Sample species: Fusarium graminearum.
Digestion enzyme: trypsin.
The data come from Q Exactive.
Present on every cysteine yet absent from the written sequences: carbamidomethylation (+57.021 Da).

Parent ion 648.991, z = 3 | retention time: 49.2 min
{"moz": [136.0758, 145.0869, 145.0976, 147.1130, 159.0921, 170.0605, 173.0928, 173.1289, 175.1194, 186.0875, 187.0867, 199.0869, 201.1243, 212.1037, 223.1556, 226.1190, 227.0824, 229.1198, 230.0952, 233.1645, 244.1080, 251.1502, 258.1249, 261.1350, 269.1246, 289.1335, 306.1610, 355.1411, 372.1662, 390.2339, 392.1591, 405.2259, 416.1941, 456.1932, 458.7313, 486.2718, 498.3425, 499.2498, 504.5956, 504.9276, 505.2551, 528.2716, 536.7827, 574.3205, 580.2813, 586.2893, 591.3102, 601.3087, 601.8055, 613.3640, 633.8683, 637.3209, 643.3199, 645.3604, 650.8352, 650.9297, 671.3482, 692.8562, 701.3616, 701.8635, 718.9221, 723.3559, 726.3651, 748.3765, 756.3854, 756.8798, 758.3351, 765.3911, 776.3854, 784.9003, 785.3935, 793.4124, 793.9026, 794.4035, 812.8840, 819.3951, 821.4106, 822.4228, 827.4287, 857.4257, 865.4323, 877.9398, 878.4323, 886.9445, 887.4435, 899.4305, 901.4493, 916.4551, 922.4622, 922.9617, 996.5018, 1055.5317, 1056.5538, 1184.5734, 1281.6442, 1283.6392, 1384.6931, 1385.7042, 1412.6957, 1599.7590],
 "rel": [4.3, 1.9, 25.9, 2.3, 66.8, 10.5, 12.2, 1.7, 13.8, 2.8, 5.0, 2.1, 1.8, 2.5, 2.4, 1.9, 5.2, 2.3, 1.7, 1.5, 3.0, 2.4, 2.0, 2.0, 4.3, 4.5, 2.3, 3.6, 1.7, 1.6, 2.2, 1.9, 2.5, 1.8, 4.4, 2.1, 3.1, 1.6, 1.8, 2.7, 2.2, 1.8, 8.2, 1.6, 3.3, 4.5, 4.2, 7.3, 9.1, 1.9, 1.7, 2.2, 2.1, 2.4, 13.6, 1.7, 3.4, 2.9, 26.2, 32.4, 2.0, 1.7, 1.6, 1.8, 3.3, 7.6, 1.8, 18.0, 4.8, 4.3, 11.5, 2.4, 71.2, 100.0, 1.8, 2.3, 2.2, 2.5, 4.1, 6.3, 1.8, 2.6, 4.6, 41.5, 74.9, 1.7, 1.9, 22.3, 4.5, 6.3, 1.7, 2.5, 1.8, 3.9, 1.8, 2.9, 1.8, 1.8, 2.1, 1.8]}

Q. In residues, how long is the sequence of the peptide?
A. 16 residues.

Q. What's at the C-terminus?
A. Arginine (R).

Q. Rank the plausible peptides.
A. TAWGQTVERPPMWVMR
How sure: 99%

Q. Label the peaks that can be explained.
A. 145.0976 a2+, 159.0921 immonium W, 173.0928 b2+, 173.1289 TV-CO internal, 175.1194 y1+, 186.0875 GQ internal, 201.1243 TV internal, 229.1198 VE internal, 244.1080 WG internal, 258.1249 AW internal, 289.1335 y2-NH3+, 306.1610 y2+, 372.1662 WGQ internal, 405.2259 y3+, 416.1941 b4+, 458.7313 y7++, 486.2718 TVER internal, 528.2716 y8-NH3++, 536.7827 y8++, 591.3102 y4+, 601.3087 y9++, 601.8055 y9++ isotope, 643.3199 precursor-NH3+++, 650.8352 y10++, 701.3616 y11++, 701.8635 y11++ isotope, 726.3651 b7-H2O+, 756.3854 y12-H2O++, 756.8798 y12-NH3++, 765.3911 y12++, 784.9003 y13-H2O++, 785.3935 y13-NH3++, 793.9026 y13++, 794.4035 y13++ isotope, 819.3951 y6+, 877.9398 y14-H2O++, 878.4323 y14-NH3++, 886.9445 y14++, 887.4435 y14++ isotope, 899.4305 y7-NH3+, 916.4551 y7+, 922.4622 y15++, 922.9617 y15++ isotope, 1055.5317 y8-NH3+, 1184.5734 y9-NH3+, 1283.6392 y10-NH3+, 1384.6931 y11-NH3+, 1385.7042 y11-NH3+ isotope

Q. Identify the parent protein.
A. Uroporphyrinogen decarboxylase (FUG_LOCUS580641, A0A2H3FUA0, Gibberella zeae), residues 16 to 31.

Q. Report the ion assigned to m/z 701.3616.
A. Peak at m/z 701.3616, assigned y11++: the last 11 residues (TVERPPMWVMR), charge 2+.